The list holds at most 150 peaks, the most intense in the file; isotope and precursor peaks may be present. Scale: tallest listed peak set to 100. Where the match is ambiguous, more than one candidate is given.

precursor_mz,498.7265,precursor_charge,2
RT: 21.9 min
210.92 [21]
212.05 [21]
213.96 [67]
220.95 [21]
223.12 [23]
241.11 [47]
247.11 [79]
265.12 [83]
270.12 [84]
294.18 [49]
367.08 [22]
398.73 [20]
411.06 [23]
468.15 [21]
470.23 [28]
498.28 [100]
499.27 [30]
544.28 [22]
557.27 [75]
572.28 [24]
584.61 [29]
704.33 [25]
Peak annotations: 270.12 y(2) +HN | 470.23 y(3) +K[Lactyl] | 557.27 y(4) +S | 704.33 y(5) +F | 265.12 a(2) | 572.28 int(FSK[Lactyl]H)
Sequences that fit:
#1 EYFSK[Lactyl]HN (prob. 90%)
Modified residues: lactylation on K5
Backbone bonds with an ion: 4 of 6
From protein: Peroxiredoxin-2 (PRDX2, P32119)
Protein positions: 192-198
Organism: Homo sapiens
Measured neutral mass: 995.438 Da

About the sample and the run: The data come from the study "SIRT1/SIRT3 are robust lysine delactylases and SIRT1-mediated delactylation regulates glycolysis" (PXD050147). The origin of the sample is Homo sapiens. Recorded for this sample: strain: HepG2; material: cells; health: hepatoblastoma; genotype: SIRT1 knockout; extract: lysine lactylation peptide enrichment (pan anti-Kla). The digestion used trypsin. For these measurements the instrument was Q Exactive HF and fragmentation was done by HCD.